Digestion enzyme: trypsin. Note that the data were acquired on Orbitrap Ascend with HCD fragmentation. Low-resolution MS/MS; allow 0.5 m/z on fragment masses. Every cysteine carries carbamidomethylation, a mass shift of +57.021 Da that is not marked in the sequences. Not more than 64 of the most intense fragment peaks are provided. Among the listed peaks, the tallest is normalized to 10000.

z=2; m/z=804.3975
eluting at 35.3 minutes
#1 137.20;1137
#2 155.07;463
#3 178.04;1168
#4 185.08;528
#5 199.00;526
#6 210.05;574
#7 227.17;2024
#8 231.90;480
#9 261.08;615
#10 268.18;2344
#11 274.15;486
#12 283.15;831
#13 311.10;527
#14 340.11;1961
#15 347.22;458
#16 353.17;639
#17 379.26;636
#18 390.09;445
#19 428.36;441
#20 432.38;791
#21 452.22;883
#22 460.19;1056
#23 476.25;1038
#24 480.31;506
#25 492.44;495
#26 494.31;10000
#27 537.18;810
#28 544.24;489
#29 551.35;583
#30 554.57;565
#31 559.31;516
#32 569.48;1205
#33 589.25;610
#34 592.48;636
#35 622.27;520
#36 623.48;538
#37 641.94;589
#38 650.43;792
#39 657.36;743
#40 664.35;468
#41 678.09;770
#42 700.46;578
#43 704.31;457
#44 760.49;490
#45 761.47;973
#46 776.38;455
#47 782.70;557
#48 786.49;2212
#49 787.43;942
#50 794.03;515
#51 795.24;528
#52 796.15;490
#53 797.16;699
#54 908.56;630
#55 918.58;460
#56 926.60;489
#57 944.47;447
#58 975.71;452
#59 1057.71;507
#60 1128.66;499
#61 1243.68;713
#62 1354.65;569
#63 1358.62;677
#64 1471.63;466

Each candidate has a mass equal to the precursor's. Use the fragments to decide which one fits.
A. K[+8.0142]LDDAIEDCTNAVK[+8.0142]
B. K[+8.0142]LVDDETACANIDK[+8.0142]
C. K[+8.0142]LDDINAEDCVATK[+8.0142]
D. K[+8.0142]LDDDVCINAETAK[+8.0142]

Answer: A

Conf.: 99%
Labelled peaks: y1 at 155.07, y6 at 700.46, y8 at 944.47, y10 at 1128.66, y11 at 1243.68, y11 2+ at 622.27, y12 at 1358.62, y13 at 1471.63, b4 at 480.31, b5 at 551.35, b6 at 664.35, b8 at 908.56, b12 at 1354.65, y1-H2O at 137.20, b3-H2O at 347.22, b7-NH3 at 776.38, a4 at 452.22